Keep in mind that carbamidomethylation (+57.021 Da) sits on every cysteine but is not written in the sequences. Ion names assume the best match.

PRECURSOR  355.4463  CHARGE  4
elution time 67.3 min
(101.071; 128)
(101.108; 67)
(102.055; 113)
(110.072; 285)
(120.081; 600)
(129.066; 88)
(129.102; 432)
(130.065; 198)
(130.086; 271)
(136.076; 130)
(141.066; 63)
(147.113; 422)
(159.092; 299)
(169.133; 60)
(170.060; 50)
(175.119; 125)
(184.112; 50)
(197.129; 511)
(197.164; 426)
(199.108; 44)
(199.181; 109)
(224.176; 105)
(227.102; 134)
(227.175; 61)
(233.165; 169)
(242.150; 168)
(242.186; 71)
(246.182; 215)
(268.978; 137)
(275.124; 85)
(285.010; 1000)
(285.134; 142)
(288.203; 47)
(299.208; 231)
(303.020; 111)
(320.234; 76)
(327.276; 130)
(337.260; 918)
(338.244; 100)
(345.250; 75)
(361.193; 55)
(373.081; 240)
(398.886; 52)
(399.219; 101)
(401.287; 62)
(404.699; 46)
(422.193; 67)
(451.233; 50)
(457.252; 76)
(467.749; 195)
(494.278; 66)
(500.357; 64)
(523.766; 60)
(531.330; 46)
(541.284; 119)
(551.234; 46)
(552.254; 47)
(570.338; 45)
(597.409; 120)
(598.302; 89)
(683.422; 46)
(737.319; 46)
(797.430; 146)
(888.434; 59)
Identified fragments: 147.113 is y1 +K, 246.182 is y2 +V, 345.250 is y3 +V, 531.330 is y4 +W, 797.430 is y6 +HE, 399.219 is y6^2+, 467.749 is y7^2+ +H, 541.284 is y8^2+ +F, 361.193 is y8^3+, 398.886 is y9^3+ +L, 888.434 is b7, 129.102 is y1-H2O, 130.086 is y1-NH3, 197.129 is a2, 422.193 is int. FHH, 551.234 is int. FHHE, 552.254 is int. HEWV, 101.108 is imm K, 102.055 is imm E, 110.072 is imm H, 120.081 is imm F, 159.092 is imm W
Possible sequences:
1) (-18.01)-ELLFHHEWVVK (prob. 70%)
Measured neutral mass: 1417.756 Da

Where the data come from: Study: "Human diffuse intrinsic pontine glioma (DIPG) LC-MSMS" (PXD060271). The sample was sourced from Homo sapiens. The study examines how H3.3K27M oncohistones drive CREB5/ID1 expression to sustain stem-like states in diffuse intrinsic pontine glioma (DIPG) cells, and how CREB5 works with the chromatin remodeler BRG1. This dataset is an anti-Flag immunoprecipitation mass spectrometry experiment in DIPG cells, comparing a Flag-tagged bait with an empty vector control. The sample: material: cells; extract: anti-Flag immunoprecipitation. Digestion of the proteins employed trypsin. MS instrument: Q Exactive HF | fragmentation: HCD.